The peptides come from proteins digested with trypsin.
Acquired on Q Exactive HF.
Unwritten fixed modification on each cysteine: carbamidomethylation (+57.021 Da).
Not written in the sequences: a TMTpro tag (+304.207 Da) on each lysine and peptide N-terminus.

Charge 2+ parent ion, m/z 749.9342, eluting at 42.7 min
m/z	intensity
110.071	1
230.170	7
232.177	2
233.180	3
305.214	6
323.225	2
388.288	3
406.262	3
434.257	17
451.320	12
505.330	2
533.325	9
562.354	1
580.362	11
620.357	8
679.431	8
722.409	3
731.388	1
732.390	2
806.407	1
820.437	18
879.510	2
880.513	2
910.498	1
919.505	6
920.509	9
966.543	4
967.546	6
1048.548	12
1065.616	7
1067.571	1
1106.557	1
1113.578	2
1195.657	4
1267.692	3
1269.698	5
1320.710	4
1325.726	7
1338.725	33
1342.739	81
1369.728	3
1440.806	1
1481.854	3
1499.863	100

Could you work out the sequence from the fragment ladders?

Given a precursor m/z of 749.9342 and a charge of 2+, the neutral mass equals 1497.854 Da.

From a start of water plus a proton (19.018), the y ions read from the C-terminal end:
y1 451.320: +432.302 = K(+304.21)
y2 580.362: +129.042 = E
y3 679.431: +99.069 = V
y5 879.510: +200.079 = a mass that would fit A + E
y6 966.543: +87.033 = S
y7 1065.616: +99.073 = V
From the last y ion to the whole peptide (MH+): 433.25 = E with the terminal +304.21

Reading from the N-terminal end, the b series starts at a proton (1.007):
b1 434.257: +433.250 = E with the terminal +304.21
b2 533.325: +99.068 = V
b3 620.357: +87.032 = S
b5 820.437: +200.080 = a mass that would fit A + E
b6 919.505: +99.068 = V
b7 1048.548: +129.043 = E
Taking water and the last b ion from MH+ leaves 432.30 = K(+304.21)

Sequence with mass gaps: EVS[200.080 Da]VEK.

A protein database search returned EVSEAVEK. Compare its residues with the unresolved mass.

- EA: calculated 200.080, observed 200.080
Total: 1497.854 Da calculated, 1497.854 Da from the precursor.

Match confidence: 99%
Fragment annotation:
305.214: cleaved tag
406.262: a1
434.257: b1
451.320: y1
505.330: a2
533.325: b2
562.354: y2-H2O
580.362: y2
620.357: b3
679.431: y3
731.388: b4-H2O
820.437: b5
879.510: y5
919.505: b6
966.543: y6
1048.548: b7
1065.616: y7